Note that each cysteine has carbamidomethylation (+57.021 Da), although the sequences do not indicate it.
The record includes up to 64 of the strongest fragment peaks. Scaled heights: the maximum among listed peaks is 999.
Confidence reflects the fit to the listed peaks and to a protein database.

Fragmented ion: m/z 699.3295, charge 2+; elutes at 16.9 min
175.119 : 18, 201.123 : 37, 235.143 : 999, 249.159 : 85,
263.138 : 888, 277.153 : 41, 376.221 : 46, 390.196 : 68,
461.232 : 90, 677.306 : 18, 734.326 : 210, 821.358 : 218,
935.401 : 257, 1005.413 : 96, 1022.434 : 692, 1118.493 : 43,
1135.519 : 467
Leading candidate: VYLSNSGSEANEK [confident, 99%]
Elemental formula: C58H92N16O24 | Calculated monoisotopic mass: 1396.6470 Da | Bonds covered: 8 of 12 | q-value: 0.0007 | Neutral mass: 1396.644 Da | Residues whose order the peaks leave open: V1-Y2, S8-E9, N11-K13
Fragment assignments: y3 = 390.196, y4 = 461.232, y6 = 677.306, y7 = 734.326, y8 = 821.358, y9 = 935.401, y10 = 1022.434, y11 = 1135.519, b2 = 263.138, b3 = 376.221, y10-17 = 1005.413, y11-17 = 1118.493, a2 = 235.143, int(LS) = 201.123, int(YL-28) = 249.159, int(YL) = 277.153

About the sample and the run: Proteins were cut into peptides with trypsin. Which instrument? Q Exactive.